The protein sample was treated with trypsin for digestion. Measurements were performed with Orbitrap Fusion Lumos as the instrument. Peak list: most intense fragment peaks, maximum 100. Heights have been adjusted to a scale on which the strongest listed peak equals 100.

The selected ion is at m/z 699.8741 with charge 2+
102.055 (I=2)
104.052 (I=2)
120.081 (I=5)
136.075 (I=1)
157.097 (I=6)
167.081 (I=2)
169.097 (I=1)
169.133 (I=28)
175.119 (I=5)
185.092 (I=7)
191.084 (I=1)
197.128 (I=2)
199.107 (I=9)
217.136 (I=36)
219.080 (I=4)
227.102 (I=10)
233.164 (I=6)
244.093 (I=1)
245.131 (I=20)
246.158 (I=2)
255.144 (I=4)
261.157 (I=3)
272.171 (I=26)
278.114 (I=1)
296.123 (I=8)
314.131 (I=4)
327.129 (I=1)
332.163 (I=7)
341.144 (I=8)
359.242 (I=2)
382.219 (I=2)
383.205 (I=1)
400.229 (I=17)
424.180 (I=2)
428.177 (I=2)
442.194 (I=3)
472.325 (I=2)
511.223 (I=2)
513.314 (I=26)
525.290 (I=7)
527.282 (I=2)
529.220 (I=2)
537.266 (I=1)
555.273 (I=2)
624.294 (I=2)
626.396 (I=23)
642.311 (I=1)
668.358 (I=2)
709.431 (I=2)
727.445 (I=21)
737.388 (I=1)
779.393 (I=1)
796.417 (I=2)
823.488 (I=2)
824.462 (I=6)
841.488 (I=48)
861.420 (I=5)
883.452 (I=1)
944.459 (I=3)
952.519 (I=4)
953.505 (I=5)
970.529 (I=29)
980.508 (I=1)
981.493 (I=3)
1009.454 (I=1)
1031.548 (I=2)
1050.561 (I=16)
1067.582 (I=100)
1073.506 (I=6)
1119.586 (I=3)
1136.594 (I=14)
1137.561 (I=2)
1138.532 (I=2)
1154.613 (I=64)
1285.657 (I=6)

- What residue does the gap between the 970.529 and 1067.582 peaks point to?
  The residue matching the gap of 97.053 is proline (P), residue mass 97.053.

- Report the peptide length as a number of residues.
  Its length is 12 residues.

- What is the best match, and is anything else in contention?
  LMSPENTLLQPR (99%)

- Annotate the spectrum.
  Imm-E 102.06, Imm-M 104.05, internal-SP-CO 157.10, internal-SP-H2O 167.08, y1 175.12, internal-SP 185.09, internal-MS-CO 191.08, internal-PE-CO 199.11, a2 217.14, internal-MS 219.08, internal-PE 227.10, internal-EN 244.09, b2 245.13, y2-NH3 255.14, y2 272.17, b3 332.16, internal-PEN 341.14, y3-H2O 382.22, y3-NH3 383.21, y3 400.23, internal-SPEN 428.18, internal-PENT 442.19, y4 513.31, y9-H2O²⁺ 525.29, internal-PENTL 555.27, y5 626.40, internal-PENTLL 668.36, y6-H2O 709.43, y6 727.45, y7-NH3 824.46, y7 841.49, y8-H2O 952.52, y8-NH3 953.51, y8 970.53, y9-NH3 1050.56, y9 1067.58, y10-H2O 1136.59, y10 1154.61, y11 1285.66